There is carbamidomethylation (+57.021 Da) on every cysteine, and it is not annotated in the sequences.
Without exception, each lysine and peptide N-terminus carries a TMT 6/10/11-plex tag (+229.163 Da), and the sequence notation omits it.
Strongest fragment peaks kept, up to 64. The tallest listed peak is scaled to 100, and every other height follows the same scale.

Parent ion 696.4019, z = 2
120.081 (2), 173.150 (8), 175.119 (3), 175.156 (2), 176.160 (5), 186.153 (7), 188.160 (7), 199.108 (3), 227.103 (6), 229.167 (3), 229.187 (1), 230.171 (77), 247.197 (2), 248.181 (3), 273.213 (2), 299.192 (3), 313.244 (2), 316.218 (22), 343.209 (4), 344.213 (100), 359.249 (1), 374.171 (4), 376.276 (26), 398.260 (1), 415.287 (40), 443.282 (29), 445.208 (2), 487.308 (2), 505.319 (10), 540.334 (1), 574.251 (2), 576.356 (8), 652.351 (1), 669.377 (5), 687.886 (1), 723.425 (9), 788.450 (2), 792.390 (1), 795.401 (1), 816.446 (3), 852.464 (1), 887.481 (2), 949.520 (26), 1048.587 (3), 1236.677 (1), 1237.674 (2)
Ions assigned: 120.081: imm F; 199.108: internal-PE-CO; 227.103: internal-PE; 230.171: cleaved tag; 316.218: a1+; 344.213: b1+; 359.249: y1-NH3+; 374.171: internal-PEF; 376.276: y1+; 415.287: a2+; 443.282: b2+; 445.208: internal-PEFA; 487.308: y2-H2O+; 505.319: y2+; 540.334: b3+; 574.251: internal-PEFAE; 576.356: y3+; 652.351: b4-NH3+; 669.377: b4+; 687.886: precursor-NH3++; 723.425: y4+; 788.450: a5+; 816.446: b5+; 852.464: y5+; 887.481: b6+; 949.520: y6+; 1048.587: y7+
Peptide candidates:
  NVPEFAEK: 99%
Mods: only the fixed ones | Precursor mass error: +2.2 ppm | Intensity explained: 86% | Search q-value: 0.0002 | Protein match: Phosphoglycerate kinase (PGK_1, R1FZ52) | Location: 165-172 | Taxon: Emiliania huxleyi | Measured neutral mass: 1390.789 Da | Order not shown by the fragments: none

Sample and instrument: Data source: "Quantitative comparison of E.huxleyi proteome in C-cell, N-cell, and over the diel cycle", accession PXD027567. Species: Emiliania huxleyi. The proteins underwent trypsin digestion. Instrument = Q Exactive HF; fragmentation = HCD.